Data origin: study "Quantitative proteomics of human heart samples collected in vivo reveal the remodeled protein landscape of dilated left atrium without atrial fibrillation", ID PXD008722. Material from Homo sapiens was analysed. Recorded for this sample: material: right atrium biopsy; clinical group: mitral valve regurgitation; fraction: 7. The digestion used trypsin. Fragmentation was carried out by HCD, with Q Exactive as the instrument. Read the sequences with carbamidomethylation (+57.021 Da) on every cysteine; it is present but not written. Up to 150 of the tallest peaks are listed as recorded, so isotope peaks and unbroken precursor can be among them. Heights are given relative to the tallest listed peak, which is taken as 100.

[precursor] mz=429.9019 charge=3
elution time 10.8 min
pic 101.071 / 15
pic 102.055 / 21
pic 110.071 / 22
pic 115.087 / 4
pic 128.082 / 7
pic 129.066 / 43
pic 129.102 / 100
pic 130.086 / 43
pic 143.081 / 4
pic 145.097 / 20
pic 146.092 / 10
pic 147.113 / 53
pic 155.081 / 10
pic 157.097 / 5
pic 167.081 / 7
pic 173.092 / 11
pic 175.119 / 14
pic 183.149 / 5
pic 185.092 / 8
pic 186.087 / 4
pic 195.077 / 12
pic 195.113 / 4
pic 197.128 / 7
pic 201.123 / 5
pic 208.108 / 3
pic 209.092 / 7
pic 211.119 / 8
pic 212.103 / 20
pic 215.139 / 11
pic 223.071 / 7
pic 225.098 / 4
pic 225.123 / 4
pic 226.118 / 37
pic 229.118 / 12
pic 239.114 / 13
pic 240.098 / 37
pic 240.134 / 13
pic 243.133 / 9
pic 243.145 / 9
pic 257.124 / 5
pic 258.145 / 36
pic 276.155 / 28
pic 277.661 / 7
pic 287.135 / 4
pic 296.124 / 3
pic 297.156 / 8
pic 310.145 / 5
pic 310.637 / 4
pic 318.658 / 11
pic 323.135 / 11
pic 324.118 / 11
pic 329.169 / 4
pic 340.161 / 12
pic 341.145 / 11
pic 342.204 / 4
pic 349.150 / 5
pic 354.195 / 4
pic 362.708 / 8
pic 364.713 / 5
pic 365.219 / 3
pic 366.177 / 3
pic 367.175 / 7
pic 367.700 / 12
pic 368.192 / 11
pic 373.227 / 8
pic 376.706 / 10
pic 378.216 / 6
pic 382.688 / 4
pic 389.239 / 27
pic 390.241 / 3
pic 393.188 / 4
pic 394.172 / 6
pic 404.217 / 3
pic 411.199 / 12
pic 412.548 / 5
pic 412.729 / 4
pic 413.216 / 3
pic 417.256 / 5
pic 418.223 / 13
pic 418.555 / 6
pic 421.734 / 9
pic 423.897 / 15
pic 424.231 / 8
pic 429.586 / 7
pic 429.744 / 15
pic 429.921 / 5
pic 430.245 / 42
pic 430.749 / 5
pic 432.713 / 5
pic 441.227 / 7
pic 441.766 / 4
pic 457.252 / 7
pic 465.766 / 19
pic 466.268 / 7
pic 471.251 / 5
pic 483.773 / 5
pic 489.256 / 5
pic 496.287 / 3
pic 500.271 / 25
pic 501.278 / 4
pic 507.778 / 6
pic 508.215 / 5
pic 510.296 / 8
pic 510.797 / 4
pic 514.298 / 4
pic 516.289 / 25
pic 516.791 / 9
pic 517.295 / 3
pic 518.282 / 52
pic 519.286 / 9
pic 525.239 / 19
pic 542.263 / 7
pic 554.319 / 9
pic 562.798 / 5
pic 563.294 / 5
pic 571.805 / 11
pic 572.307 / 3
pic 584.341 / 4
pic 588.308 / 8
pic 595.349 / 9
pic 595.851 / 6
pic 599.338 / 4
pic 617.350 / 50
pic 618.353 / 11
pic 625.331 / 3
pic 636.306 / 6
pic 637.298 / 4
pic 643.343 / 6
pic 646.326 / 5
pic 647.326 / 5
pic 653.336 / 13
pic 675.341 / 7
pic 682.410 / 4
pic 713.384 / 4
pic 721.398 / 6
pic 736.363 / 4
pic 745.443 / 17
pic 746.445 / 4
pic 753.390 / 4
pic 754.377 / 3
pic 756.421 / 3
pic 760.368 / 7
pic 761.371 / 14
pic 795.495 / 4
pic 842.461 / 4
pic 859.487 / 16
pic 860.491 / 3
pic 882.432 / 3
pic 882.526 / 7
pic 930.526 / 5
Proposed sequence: QQTANKVEIEK
Assignment confidence: 99%
Modifications: none
Molecular formula: C54H94N16O20
Monoisotopic mass: 1286.6830 Da
Precursor mass error: +0.7 ppm
Share of listed intensity explained: 57%
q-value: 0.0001
From protein: Rab GTPase-activating protein 1 (RABGAP1, Q9Y3P9)
Order not fixed by the main ion series: none
Assignments:
mz,ion
129.102,y1-H2O
147.113,y1
518.282,y4
617.350,y5
130.086,y1-NH3
240.098,b2-NH3
258.145,y2-H2O
276.155,y2
389.239,y3
500.271,y4-H2O
516.289,y9²⁺
102.055,imm E
145.097,internal TA-CO
465.766,y8²⁺
525.239,b5-H2O
745.443,y6
859.487,y7
423.897,parent-H2O³⁺
101.071,a1
239.114,b2-H2O
653.336,b6-H2O
411.199,b4-H2O
340.161,b3-H2O
229.118,internal VE
618.353,y5 13C
571.805,y10-NH3²⁺
215.139,internal EI-CO
341.145,b3-NH3
173.092,internal TA
376.706,b7-H2O²⁺
155.081,internal TA-H2O
516.791,y9²⁺ 13C
243.145,internal NK
243.133,internal EI
519.286,y4 13C
421.734,y7-NH3²⁺
373.227,y6²⁺
424.231,parent-H2O³⁺ 13C
457.252,y8-NH3²⁺
466.268,y8²⁺ 13C
441.227,b8-H2O²⁺
507.778,y9-NH3²⁺
364.713,y6-NH3²⁺
257.124,b2
201.123,internal VE-CO
930.526,y8
186.087,internal AN
753.390,b7-NH3
501.278,y4-H2O 13C
225.123,internal EI-H2O
599.338,y5-H2O
342.204,internal VEI
746.445,y6 13C
842.461,y7-NH3
287.135,internal TAN
390.241,y3 13C
882.432,b8-NH3
860.491,y7 13C
517.295,y9²⁺ 13C2
572.307,y10-NH3²⁺ 13C